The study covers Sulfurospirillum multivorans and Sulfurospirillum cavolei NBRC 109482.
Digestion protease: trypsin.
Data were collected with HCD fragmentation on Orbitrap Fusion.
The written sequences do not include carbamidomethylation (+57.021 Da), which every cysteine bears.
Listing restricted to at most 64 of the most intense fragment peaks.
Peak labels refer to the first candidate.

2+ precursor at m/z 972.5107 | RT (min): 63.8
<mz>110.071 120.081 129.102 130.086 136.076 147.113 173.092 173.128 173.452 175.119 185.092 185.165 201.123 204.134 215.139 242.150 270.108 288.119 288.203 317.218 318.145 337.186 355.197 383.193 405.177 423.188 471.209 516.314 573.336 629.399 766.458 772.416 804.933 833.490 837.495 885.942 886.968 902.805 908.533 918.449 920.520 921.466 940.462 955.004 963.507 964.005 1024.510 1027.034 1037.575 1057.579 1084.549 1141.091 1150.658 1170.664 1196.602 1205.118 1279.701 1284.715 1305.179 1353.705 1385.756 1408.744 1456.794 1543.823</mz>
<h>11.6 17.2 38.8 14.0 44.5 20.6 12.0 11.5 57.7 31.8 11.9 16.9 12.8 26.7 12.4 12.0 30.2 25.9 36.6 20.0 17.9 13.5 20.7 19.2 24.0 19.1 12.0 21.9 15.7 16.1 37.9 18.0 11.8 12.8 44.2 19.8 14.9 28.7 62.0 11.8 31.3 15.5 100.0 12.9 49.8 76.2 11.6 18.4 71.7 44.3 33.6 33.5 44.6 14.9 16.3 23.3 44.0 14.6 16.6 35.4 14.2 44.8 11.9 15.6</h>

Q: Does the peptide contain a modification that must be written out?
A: No reportable modification.

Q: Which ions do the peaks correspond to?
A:
y1 175.119
y2 288.203
y4 516.314
y5 629.399
y6 766.458
y7 837.495
y8 908.533
y9 1037.575
y10 1150.658
y11 1279.701
y12 1408.744
y14 2+ 804.933
b2 173.092
b4 423.188
b3-H2O 318.145
b4-H2O 405.177
precursor-H2O 2+ 963.507
SL-CO internal 173.128
SL internal 201.123
imm H 110.071
imm Y 136.076
precursor-H2O 2+ isotope 964.005

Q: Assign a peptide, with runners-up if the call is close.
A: ATYSLEELEAAHIEVLR
How sure: 0.99
Other candidates: none close